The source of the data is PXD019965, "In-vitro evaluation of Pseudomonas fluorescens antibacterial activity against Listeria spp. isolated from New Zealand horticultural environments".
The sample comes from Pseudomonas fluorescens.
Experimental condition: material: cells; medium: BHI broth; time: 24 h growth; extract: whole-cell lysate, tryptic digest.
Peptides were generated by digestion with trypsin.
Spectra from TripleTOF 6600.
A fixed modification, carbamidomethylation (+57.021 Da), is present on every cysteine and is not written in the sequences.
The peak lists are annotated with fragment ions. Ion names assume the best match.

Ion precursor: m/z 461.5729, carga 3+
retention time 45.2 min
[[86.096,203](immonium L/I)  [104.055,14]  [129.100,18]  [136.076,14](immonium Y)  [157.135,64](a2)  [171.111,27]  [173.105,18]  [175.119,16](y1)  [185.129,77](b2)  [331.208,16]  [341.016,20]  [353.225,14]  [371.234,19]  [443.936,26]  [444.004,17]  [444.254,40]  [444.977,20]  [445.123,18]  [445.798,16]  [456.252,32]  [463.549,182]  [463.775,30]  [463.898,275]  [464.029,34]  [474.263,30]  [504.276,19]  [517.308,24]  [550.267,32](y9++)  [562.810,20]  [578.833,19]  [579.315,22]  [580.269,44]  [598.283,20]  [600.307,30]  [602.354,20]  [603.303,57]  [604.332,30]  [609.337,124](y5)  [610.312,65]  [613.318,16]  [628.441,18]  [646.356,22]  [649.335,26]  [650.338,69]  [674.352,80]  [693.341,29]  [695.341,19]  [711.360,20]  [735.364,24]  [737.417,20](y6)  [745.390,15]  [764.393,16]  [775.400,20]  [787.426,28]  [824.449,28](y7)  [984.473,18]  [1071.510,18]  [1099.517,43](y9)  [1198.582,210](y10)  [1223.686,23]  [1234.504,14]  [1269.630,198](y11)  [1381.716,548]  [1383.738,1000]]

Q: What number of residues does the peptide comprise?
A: A total of 12 residues.

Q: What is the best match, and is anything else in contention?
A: LAVDCSKGTYIR
Reliability: very high, 99%

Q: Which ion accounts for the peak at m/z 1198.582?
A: That peak, m/z 1198.582, is y10: the last 10 residues (VDCSKGTYIR), charge 1+.

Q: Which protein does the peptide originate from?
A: tRNA pseudouridine synthase B (truB, Q3KI82), residues 170 to 181.

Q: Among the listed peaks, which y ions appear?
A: y1, y5, y6, y7, y9, y10 and y11.

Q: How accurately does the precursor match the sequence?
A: The theoretical m/z is 461.5747, which gives an error of -4.0 ppm.